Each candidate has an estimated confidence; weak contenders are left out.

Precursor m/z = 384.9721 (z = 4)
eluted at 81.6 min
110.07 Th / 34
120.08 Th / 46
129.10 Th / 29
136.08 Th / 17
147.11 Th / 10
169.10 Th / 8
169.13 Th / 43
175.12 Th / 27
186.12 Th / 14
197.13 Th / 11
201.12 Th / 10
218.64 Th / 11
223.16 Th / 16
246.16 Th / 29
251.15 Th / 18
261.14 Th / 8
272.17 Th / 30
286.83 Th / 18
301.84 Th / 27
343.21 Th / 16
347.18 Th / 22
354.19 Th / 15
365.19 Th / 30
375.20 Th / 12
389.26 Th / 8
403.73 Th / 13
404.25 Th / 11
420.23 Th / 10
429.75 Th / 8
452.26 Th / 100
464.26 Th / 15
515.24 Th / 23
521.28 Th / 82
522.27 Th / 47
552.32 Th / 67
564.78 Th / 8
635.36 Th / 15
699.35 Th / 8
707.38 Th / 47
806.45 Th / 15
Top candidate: HINVGIPVK(cam)FEAR
Certainty: 0.75
Alternative assignments: none of these (confidence 0.25)
Observed mass: 1535.859 Da
Assignments:
110.07 Th / 34 imm. H
120.08 Th / 46 imm. F
129.10 Th / 29 n/a
136.08 Th / 17 n/a
147.11 Th / 10 n/a
169.10 Th / 8 n/a
169.13 Th / 43 int(PV-CO)
175.12 Th / 27 y1
186.12 Th / 14 n/a
197.13 Th / 11 int(PV)
201.12 Th / 10 n/a
218.64 Th / 11 n/a
223.16 Th / 16 a2
246.16 Th / 29 y2
251.15 Th / 18 b2
261.14 Th / 8 b5^2
272.17 Th / 30 n/a
286.83 Th / 18 n/a
301.84 Th / 27 y7^3
343.21 Th / 16 n/a
347.18 Th / 22 b3-H2O
354.19 Th / 15 y5^2
365.19 Th / 30 b3
375.20 Th / 12 y3
389.26 Th / 8 n/a
403.73 Th / 13 y6^2
404.25 Th / 11 n/a
420.23 Th / 10 n/a
429.75 Th / 8 n/a
452.26 Th / 100 y7^2
464.26 Th / 15 b4
515.24 Th / 23 n/a
521.28 Th / 82 b5
522.27 Th / 47 n/a
552.32 Th / 67 n/a
564.78 Th / 8 n/a
635.36 Th / 15 y11-NH3^2
699.35 Th / 8 n/a
707.38 Th / 47 y5
806.45 Th / 15 y6

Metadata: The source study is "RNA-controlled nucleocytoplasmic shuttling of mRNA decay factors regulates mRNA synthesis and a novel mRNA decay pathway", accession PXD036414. The sample material stems from Saccharomyces cerevisiae. The study asks how nucleocytoplasmic shuttling of the yeast mRNA decay factor Xrn1, imported by the karyopherin Kap120 through two nuclear localization sequences, controls mRNA synthesis and decay. Proteomics runs profile the interactome of FLAG-tagged Xrn1 purified from yeast. Conditions of this sample: treatment: anti-FLAG pull-down (bait Xrn1-FLAG); extract: SDS-PAGE in-gel tryptic digest. Enzyme used for proteolysis: trypsin. Spectra from Q Exactive, fragmentation method HCD.